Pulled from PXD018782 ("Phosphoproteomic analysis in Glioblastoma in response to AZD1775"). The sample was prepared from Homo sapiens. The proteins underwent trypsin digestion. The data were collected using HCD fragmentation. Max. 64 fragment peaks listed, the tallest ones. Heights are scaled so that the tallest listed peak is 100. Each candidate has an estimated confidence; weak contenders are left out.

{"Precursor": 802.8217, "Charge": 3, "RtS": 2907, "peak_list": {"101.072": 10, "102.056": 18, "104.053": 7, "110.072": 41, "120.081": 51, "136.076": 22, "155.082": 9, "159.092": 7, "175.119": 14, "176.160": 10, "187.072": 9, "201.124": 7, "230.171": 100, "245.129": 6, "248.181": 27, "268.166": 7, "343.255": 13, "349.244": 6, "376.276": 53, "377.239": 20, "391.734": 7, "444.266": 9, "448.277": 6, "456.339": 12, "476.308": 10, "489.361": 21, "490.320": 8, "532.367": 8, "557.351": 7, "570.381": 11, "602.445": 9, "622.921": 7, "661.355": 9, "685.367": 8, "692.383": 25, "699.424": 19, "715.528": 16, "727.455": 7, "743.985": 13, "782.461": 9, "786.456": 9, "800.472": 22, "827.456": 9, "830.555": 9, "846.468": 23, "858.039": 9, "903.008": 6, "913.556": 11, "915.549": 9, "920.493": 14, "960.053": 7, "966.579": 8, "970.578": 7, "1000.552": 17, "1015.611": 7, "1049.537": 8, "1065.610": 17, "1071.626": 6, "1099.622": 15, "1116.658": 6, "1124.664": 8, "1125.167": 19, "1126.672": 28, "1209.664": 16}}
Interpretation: (+229.16)-FVTDIDELGK(+229.16)DLLLK(+229.16) - 99%
Modified residues: a TMT 6/10/11-plex tag on the N-terminus, a TMT 6/10/11-plex tag on K10 and a TMT 6/10/11-plex tag on K15
Chemical formula: C103[13C]12H191N20[15N]3O31
Calculated monoisotopic mass: 2405.4390 Da
Stretches of unproven order: I5-D6, G9-K10
Explained peaks:
230.171 intact tag
376.276 y1
120.081 imm F
692.383 b4
846.468 b11^2
489.361 y2
377.239 b1
102.056 imm E
715.528 y4
920.493 b6
743.985 y9^2
476.308 b2
858.039 y11^2
602.445 y3
915.549 y12^2
830.555 y5
1049.537 b7
622.921 y7^2
1015.611 y14^2
349.244 a1
903.008 b12^2